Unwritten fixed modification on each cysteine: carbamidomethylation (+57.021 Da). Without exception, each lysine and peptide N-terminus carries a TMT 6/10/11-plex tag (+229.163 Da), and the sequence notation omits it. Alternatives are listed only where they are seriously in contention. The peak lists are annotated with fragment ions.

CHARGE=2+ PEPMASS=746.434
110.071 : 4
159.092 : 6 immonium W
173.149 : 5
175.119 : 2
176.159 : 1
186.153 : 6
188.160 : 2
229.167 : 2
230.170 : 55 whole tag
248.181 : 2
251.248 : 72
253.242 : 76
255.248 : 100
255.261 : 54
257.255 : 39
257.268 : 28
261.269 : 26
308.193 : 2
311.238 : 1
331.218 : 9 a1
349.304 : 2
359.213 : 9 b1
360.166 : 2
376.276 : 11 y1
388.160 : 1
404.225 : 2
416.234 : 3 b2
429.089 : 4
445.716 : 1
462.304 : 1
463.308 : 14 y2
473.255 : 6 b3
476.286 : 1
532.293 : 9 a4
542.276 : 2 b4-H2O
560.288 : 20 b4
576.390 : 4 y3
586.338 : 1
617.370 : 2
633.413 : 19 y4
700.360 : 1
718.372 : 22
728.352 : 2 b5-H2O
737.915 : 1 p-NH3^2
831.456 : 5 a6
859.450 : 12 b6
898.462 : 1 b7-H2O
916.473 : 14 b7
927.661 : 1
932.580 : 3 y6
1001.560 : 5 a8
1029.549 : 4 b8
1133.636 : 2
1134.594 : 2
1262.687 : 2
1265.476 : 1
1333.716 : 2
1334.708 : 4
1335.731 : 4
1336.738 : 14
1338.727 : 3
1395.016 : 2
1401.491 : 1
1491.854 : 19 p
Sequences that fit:
- EGGSWLGISK [almost certain, 99%]
Mods: only the fixed ones; Calculated monoisotopic mass: 1490.8499 Da; Explained intensity: 32%; Bonds covered: 8 of 9; Residues the ladder does not order: W5-L6

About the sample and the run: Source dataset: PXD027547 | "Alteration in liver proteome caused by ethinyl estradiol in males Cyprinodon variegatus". Species: Cyprinodon variegatus. Proteolysis was carried out with trypsin. These spectra were measured on LTQ Orbitrap Elite.